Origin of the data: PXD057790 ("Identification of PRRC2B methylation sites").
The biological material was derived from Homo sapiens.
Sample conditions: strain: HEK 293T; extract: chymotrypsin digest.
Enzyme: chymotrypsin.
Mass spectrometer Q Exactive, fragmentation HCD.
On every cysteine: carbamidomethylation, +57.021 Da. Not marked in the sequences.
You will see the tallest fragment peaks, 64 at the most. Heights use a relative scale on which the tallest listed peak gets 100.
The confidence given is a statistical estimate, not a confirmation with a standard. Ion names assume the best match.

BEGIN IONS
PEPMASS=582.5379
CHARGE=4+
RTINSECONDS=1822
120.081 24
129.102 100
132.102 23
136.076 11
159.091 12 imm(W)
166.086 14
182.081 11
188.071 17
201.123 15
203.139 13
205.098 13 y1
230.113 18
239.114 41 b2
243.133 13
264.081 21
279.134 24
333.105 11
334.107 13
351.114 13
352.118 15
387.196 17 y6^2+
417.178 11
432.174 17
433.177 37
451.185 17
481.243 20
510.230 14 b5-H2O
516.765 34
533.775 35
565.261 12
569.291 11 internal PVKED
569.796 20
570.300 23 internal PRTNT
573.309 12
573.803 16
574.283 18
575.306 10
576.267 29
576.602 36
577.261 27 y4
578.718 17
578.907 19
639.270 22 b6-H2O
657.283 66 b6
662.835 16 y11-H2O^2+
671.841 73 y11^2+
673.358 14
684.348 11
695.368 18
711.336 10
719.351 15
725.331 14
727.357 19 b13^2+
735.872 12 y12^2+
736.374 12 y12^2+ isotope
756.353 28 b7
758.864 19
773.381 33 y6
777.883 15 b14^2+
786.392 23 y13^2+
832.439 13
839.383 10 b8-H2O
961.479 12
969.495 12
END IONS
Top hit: THSTTEVTQPRTNTPVKEDW - 90%
PTMs: none
Calculated mass: 2326.1190 Da
Precursor mass error: +1.5 ppm
Intensity explained: 36%
Backbone bonds with an ion: 9 of 19
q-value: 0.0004
Taxon: Homo sapiens
Neutral mass: 2326.122 Da